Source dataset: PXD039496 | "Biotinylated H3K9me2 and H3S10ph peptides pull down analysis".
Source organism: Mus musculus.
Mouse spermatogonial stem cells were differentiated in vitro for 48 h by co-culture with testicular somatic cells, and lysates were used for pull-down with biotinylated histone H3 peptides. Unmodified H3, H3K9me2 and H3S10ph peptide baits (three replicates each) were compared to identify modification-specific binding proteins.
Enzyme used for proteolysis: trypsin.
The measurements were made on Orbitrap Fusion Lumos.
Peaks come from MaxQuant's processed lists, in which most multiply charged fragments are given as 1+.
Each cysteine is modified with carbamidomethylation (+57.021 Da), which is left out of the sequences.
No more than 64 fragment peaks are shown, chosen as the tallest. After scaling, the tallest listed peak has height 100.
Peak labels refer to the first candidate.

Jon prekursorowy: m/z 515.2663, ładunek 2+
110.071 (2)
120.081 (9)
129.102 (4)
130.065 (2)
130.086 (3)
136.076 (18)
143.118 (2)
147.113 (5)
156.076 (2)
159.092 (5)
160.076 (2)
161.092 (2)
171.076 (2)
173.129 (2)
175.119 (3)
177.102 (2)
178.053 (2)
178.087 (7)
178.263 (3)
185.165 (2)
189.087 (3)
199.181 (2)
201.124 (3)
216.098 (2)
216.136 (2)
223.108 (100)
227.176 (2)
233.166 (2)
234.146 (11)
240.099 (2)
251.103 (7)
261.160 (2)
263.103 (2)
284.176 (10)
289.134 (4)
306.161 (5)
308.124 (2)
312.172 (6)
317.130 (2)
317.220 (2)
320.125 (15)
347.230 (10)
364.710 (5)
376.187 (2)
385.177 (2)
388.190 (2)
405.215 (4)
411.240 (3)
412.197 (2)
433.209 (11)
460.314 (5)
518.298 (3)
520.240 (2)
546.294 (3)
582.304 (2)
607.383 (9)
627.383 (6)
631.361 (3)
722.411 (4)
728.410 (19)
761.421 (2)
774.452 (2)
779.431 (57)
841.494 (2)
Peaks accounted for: 147.113: y1, 234.146: y2, 347.230: y3, 460.314: y4, 607.383: y5, 722.411: y6, 779.431: y7, 251.103: b2, 308.124: b3, 129.102: y1-H2O, 130.086: y1-NH3, 216.136: y2-H2O, 761.421: y7-H2O, 223.108: a2, 173.129: internal LS-CO, 199.181: internal LL-CO, 201.124: internal LS, 227.176: internal LL, 233.166: internal FL-CO, 261.160: internal FL, 263.103: internal DF, 320.125: internal GDF, 376.187: internal DFL, 433.209: internal GDFL, 120.081: Imm-F, 136.076: Imm-Y
Proposed peptide: SYGDFLLSK
Assignment confidence: confident, 99%
Modifications: none
Formula: C48H72N10O15
Calculated mass: 1028.5179 Da
Protein match: 28S rRNA (cytosine-C(5))-methyltransferase (Nop2, Q922K7)
Organism: Mus musculus
Precursor neutral mass: 1028.518 Da
Peptide ends: one end was not made by the enzyme
Order taken from the database: S1-Y2